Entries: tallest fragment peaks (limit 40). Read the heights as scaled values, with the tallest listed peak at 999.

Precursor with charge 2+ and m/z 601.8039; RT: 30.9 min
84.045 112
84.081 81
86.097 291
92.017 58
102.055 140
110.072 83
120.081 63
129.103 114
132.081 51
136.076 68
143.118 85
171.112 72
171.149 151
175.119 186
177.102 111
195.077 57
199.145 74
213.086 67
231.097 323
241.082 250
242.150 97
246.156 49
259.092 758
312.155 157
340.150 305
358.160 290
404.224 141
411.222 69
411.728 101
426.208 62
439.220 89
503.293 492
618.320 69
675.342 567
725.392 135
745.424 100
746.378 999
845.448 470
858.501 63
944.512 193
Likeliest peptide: EEVVAGDVGTAR 99%
Elemental formula: C49H83N15O20
Matched intensity: 76%
Backbone bonds with an ion: 9 of 11
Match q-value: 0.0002
Precursor neutral mass: 1201.593 Da
Ion assignments:
84.045,imm(E-H2O)
102.055,a(1)
143.118,int(VA-CO)
171.112,int(VA)
171.149,int(VV-CO)
175.119,y(1)
199.145,int(VV)
231.097,a(2)
241.082,b(2)-H2O
246.156,y(2)
259.092,b(2)
340.150,b(3)-H2O
358.160,b(3)
404.224,y(4)
439.220,b(4)-H2O
503.293,y(5)
618.320,y(6)
675.342,y(7)
746.378,y(8)
845.448,y(9)
944.512,y(10)

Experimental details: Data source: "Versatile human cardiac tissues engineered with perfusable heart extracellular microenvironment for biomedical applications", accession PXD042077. Species of origin: Sus scrofa domesticus. Experimental condition: material: decellularized heart extracellular matrix hydrogel. Cleavage enzyme: trypsin. How were the spectra acquired? On Q Exactive HF, using HCD.